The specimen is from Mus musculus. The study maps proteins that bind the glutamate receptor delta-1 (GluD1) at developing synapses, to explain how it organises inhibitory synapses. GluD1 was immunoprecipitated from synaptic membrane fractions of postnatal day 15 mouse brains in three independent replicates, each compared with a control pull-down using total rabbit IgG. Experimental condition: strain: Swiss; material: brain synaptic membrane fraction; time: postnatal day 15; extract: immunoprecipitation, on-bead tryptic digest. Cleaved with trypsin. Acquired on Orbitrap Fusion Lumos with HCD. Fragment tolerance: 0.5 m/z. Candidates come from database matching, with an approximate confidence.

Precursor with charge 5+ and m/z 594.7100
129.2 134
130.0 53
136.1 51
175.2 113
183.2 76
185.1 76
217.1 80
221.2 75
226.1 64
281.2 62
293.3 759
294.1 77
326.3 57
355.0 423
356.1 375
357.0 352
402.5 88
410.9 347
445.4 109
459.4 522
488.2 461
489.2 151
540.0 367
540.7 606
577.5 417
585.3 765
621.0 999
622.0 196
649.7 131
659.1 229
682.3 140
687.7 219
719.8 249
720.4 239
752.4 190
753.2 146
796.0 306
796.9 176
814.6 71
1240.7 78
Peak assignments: {"136.1": "imm(Y)", "175.2": "y1", "226.1": "b2-17", "293.3": "y5^2", "488.2": "y4", "489.2": "y4 isotope", "577.5": "y15^3", "585.3": "y5", "621.0": "b10^2", "687.7": "b17^3", "719.8": "b18^3", "752.4": "b19^3", "796.0": "b20^3", "1240.7": "b10"}
Rank 1: LEDHEYKPLDPKDIRLPPPMPPSER, very likely
Molecular formula: C133H209N35O40S
Calculated monoisotopic mass: 2968.5117 Da
Source protein: Calcium homeostasis endoplasmic reticulum protein (Cherp, Q8CGZ0)
Residues: 670-694
Organism: Mus musculus
Measured neutral mass: 2968.514 Da